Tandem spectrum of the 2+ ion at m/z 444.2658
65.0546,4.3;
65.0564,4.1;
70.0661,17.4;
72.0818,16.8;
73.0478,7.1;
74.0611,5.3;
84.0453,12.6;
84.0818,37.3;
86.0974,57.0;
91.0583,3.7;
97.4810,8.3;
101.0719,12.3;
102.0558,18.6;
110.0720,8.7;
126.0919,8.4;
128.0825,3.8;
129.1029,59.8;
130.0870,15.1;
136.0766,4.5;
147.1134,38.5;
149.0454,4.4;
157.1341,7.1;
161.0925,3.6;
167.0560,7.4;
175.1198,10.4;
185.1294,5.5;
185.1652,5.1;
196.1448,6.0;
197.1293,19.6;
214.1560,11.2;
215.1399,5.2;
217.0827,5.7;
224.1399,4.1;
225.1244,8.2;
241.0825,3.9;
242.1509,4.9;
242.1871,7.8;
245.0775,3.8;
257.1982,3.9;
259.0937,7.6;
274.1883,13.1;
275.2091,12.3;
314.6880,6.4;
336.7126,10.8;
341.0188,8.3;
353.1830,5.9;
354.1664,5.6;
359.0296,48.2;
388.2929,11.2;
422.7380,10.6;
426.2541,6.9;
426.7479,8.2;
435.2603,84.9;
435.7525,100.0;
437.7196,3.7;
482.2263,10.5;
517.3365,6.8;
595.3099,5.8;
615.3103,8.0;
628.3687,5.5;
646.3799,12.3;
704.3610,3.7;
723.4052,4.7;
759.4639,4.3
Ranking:
- QLEEIKK | probable, 90%
Mods: none | Elemental formula: C39H70N10O13 | Error: +5.2 ppm | Cleavages seen: 6 of 6 | Precursor neutral mass: 886.517 Da | Order not fixed by the main ion series: none
Annotation: y1 147.11, y2 275.21, y3 388.29, y4 517.34, y5 646.38, y6 759.46, b2 242.15, y1-H2O 129.10, y1-NH3 130.09, y2-H2O 257.20, y5-H2O 628.37, y5-H2O 2+ 314.69, b2-H2O 224.14, b2-NH3 225.12, b3-H2O 353.18, b3-NH3 354.17, b4-H2O 482.23, b5-H2O 595.31, b6-H2O 723.41, a1 101.07, a2 214.16, precursor-H2O 2+ 435.26, precursor-NH3 2+ 435.75, internal EE-H2O 241.08, internal IK 242.19, internal EE 259.09, imm E-H2O 84.05, imm K-NH3 84.08, imm L/I 86.10, imm E 102.06

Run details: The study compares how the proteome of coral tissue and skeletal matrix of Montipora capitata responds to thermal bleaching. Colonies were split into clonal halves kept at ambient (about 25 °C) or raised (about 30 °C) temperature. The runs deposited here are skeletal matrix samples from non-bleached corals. Experimental condition: organism: Montipora capitata; material: skeletal matrix; treatment: non-bleached. Digestion of the proteins employed trypsin. These are HCD spectra acquired on Q Exactive.